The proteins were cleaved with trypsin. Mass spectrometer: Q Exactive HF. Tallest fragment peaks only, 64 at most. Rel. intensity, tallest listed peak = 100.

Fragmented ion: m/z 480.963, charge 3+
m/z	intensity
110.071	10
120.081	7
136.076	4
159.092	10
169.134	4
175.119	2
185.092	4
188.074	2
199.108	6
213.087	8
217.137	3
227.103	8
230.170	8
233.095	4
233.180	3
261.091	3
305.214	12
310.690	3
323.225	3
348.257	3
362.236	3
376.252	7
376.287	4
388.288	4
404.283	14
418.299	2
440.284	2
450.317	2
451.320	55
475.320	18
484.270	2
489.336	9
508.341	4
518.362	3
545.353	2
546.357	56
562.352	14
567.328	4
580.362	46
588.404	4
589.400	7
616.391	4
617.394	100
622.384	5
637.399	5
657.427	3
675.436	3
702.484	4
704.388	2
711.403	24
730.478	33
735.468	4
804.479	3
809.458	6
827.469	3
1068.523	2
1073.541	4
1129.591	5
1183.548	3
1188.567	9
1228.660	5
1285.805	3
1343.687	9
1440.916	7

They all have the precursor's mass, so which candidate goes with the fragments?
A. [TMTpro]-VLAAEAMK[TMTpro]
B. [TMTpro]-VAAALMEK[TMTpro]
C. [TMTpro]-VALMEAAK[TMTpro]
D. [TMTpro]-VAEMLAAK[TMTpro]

B. Matching the b and y ions to the spectrum gives 3 for A, 8 for B, 4 for C and 3 for D.

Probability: 99%
Annotated peaks: 451.320 = y1, 580.362 = y2, 711.403 = y3, 404.283 = b1, 475.320 = b2, 546.357 = b3, 617.394 = b4, 730.478 = b5, 562.352 = y2-H2O, 376.287 = a1, 518.362 = a3, 589.400 = a4, 702.484 = a5, 233.095 = int ME-CO, 261.091 = int ME, 305.214 = cleaved tag